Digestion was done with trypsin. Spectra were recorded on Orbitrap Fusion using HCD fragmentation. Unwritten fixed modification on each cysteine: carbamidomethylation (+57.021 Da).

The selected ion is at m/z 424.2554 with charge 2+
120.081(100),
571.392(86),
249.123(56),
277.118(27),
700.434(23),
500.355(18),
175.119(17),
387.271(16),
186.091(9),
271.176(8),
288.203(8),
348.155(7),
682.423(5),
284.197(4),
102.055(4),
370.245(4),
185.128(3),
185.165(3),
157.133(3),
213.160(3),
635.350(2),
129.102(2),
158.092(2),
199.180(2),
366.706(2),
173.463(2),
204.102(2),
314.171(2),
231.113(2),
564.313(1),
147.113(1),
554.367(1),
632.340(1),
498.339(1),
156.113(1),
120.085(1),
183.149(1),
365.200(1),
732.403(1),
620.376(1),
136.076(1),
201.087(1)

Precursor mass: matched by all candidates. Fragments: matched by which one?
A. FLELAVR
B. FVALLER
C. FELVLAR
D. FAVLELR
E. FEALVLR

The peptide is FEALVLR (E).

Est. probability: 0.99
Fragment annotation: E immonium at 102.06, F immonium at 120.08, internal AL-28 at 157.13, y1-17 at 158.09, y1 at 175.12, internal AL at 185.13, internal LV-28 at 185.17, internal EA at 201.09, internal LV at 213.16, a2 at 249.12, y2-17 at 271.18, b2 at 277.12, internal ALV at 284.20, y2 at 288.20, internal EAL at 314.17, b3 at 348.16, y3-17 at 370.25, y3 at 387.27, y4 at 500.36, y5-17 at 554.37, y5 at 571.39, y6-18 at 682.42, y6 at 700.43